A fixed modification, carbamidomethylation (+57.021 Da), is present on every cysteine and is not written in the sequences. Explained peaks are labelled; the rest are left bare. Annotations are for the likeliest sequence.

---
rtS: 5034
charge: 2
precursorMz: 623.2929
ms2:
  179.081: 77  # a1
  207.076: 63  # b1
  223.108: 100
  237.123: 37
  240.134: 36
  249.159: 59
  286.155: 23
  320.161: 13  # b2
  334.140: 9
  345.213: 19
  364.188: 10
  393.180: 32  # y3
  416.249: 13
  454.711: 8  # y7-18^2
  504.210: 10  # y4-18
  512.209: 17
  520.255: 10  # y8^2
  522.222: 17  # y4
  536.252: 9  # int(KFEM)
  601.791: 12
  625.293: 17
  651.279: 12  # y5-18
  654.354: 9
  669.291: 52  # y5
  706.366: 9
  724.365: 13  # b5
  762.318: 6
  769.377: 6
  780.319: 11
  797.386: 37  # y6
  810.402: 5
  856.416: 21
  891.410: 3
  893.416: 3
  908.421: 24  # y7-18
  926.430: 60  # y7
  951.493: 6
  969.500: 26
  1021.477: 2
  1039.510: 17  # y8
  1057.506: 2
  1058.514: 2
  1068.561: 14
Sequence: (carb)-YIEKFEMDK (probable)
Modifications: carbamylation on the N-terminus
Chemical formula: C56H84N12O18S
Theoretical neutral mass: 1244.5747 Da
Share of listed intensity explained: 49%
Measured neutral mass: 1244.571 Da
Order not fixed by the main ion series: M7-K9

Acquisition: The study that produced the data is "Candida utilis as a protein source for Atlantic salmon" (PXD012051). Sample species: Salmo salar. Sample conditions: material: blood plasma. Cleaved with trypsin. The instrument in this experiment was Q Exactive.